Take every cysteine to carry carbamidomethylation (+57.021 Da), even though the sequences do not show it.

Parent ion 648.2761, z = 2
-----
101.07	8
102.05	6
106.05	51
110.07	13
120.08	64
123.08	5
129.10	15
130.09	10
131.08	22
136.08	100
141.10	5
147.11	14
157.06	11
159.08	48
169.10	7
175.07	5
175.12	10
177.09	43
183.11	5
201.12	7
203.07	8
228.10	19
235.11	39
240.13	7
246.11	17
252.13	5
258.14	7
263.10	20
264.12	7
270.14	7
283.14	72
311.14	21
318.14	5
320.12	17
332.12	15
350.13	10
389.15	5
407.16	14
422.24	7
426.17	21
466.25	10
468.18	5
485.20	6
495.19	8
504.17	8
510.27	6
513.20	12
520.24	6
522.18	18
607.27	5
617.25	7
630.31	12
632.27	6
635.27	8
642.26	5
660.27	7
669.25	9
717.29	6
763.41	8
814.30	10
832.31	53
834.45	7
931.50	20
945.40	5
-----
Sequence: YFDSFGDLSSAS - 0.99
Modifications: none | Calculated mass: 1294.5354 Da | Intensity explained: 70% | Bonds covered: 10 of 11 | Observed mass: 1294.538 Da | Residues the ladder does not order: Y1-F2
Assignments: imm(Y) = 136.08; a2 = 283.14; imm(F) = 120.08; b7 = 832.31; y1 = 106.05; y2-18 = 159.08; y2 = 177.09; SF internal = 235.11; b3 = 426.17; b2 = 311.14; FD internal = 263.10; y3-18 = 246.11; FGD internal = 320.12; FDS-18 internal = 332.12; DSFG internal = 407.16; b4 = 513.20; SS-18 internal = 157.06; b7-18 = 814.30; FDS internal = 350.13; DS internal = 203.07; b4-18 = 495.19; LS internal = 201.12; y3 = 264.12; b5 = 660.27; a5 = 632.27; a4 = 485.20; b6 = 717.29; SS internal = 175.07; b5-18 = 642.26; LS-18 internal = 183.11; b8 = 945.40

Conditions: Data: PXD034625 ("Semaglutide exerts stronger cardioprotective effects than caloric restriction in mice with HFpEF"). Source species: Mus musculus. Conditions of this sample: material: blood plasma. The protease used was trypsin. Frag. method: HCD.